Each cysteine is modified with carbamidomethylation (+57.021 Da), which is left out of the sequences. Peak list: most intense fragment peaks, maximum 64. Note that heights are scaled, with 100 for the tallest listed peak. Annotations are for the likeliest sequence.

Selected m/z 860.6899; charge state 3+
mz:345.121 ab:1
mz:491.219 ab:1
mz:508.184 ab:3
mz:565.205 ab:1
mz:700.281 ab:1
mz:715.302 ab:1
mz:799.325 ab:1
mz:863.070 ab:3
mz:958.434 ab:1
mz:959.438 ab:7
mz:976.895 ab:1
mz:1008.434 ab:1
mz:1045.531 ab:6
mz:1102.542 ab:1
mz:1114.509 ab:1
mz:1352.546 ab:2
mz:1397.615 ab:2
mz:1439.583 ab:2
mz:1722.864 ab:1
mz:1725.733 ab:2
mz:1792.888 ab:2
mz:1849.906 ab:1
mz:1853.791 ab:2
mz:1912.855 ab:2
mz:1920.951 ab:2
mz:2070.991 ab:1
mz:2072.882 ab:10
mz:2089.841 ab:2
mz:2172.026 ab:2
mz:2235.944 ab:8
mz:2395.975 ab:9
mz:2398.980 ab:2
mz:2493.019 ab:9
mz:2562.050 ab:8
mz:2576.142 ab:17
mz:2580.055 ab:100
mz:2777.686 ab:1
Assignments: 491.219 = y_4, 1352.546 = y_11, 1439.583 = y_12, 1008.434 = y_16^2, 2072.882 = y_17, 2235.944 = y_18, 2395.975 = y_19, 799.325 = y_19^3, 2493.019 = y_20, 345.121 = b_3, 508.184 = b_4, 565.205 = b_5, 976.895 = b_16^2, 2089.841 = b_17, 2398.980 = b_20, 2580.055 = parent
Best match: SPCYGYQWVSEEHEEAHHTAY (near certain, 99%)
Share of listed intensity explained: 70% | Protein: Alpha-2-macroglobulin (A2M, P01023) | Neutral mass: 2579.048 Da | Peptide ends: one end was not made by the enzyme | Order not fixed by the main ion series: Y6-V9, E11-A16, H18-A20

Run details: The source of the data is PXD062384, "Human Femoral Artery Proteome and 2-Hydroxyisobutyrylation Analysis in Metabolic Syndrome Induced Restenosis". The biological material was derived from Homo sapiens. Enzymatic digestion was performed using trypsin. For these measurements the instrument was timsTOF Pro. Processing: isotope clusters collapsed and converted to charge 1; other peaks left as measured.